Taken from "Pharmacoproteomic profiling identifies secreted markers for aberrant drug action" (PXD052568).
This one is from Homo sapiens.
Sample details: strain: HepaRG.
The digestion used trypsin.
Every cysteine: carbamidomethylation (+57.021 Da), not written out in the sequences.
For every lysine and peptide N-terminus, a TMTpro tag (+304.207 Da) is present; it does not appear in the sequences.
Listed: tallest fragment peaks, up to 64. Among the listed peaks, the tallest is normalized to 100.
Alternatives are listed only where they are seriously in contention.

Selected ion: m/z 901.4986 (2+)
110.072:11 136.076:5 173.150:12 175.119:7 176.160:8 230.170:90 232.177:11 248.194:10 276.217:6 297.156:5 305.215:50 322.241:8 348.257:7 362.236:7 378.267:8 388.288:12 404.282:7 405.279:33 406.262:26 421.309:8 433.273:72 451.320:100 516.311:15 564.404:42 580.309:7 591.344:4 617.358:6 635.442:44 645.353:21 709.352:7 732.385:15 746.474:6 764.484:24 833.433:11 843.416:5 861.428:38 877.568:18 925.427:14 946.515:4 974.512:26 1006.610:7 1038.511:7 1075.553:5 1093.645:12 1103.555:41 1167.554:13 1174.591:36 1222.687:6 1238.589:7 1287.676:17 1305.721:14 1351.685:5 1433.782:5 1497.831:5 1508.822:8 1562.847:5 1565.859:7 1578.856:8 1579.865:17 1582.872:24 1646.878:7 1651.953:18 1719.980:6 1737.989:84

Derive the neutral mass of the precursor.
A neutral mass of 1800.983 Da follows from (m/z − 1.00728) × 2.

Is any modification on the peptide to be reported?
Yes. Modification entry: oxidation on M2.

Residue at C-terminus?
That is lysine (K).

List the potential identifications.
- QM(+15.99)ESELEALK (confidence 99%)

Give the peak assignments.
451.320 y1; 433.273 b1; 305.215 intact tag; 635.442 y3; 564.404 y2; 1103.555 b7-CH4SO; 861.428 b5-CH4SO; 1174.591 b8-CH4SO; 405.279 a1; 974.512 b6-CH4SO; 764.484 y4; 645.353 b3-CH4SO; 877.568 y5; 1287.676 b9-CH4SO; 516.311 b2-CH4SO; 732.385 b4-CH4SO; 1305.721 y9-CH4SO; 925.427 b5; 1167.554 b7; 1093.645 y7; 1038.511 b6; 709.352 b3; 1006.610 y6; 1238.589 b8; 580.309 b2; 1222.687 y8; 746.474 y4-H2O; 1351.685 b9